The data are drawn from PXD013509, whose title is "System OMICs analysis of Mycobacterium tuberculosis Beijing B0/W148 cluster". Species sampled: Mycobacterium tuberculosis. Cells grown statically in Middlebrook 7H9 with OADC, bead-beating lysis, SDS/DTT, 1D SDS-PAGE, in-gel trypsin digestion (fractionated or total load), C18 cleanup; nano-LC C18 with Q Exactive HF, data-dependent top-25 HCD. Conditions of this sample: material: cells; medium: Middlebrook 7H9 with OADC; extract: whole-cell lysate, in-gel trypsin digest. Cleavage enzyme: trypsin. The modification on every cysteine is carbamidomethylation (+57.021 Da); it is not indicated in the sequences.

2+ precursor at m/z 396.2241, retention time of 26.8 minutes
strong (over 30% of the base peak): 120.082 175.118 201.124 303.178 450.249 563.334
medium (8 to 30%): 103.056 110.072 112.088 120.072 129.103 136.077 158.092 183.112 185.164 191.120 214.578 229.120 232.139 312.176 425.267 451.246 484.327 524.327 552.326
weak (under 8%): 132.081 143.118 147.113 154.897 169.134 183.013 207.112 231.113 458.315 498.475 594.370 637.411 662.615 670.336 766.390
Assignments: 120.082 -> immonium F; 450.249 -> y4+; 563.334 -> y5+; 175.118 -> y1+; 201.124 -> a2+; 303.178 -> y3+; 158.092 -> y1-NH3+; 232.139 -> y2+; 229.120 -> b2+; 112.088 -> immonium R-NH3
Best hit: EVLFAGR (85%) or DLIFGAR (10%)
The fragments do not clearly separate these candidates.
Modifications: none; Calculated mass: 790.4337 Da; Precursor mass error: -0.1 ppm; Explained intensity: 58%; Protein match: Uncharacterized protein Rv2004c (Rv2004c, P9WLN3); Protein positions: 188-194; Organism: Mycobacterium tuberculosis; Precursor neutral mass: 790.434 Da; Order not fixed by the main ion series: E1-V2